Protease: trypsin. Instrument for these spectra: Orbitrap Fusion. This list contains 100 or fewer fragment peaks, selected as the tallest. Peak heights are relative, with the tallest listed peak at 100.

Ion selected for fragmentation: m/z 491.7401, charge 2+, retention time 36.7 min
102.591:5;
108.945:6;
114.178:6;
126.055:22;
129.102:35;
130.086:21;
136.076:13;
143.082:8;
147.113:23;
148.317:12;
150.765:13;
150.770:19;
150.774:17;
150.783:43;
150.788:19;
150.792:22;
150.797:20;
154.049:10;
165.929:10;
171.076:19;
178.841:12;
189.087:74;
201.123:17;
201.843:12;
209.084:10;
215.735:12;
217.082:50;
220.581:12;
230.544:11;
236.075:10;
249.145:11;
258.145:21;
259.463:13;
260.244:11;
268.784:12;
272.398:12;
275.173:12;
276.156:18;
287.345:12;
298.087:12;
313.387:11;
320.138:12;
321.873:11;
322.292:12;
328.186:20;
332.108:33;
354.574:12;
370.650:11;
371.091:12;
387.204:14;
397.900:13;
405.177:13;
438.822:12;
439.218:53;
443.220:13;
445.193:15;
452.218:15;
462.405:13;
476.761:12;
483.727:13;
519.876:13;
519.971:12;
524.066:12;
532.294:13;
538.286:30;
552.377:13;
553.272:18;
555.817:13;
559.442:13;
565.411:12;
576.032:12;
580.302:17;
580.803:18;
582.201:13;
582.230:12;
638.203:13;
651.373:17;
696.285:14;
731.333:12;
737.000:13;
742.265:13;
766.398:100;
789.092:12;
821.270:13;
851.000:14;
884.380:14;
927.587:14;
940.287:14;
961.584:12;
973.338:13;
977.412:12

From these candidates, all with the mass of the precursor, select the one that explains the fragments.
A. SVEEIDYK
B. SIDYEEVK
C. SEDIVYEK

(C)

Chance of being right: 99%
Labelled peaks: [(129.102, "y1-H2O"), (130.086, "y1-NH3"), (136.076, "imm Y"), (147.113, "y1"), (189.087, "a2"), (217.082, "b2"), (258.145, "y2-H2O"), (276.156, "y2"), (328.186, "int(DIV)"), (332.108, "b3"), (439.218, "y3"), (445.193, "b4"), (538.286, "y4"), (651.373, "y5"), (766.398, "y6")]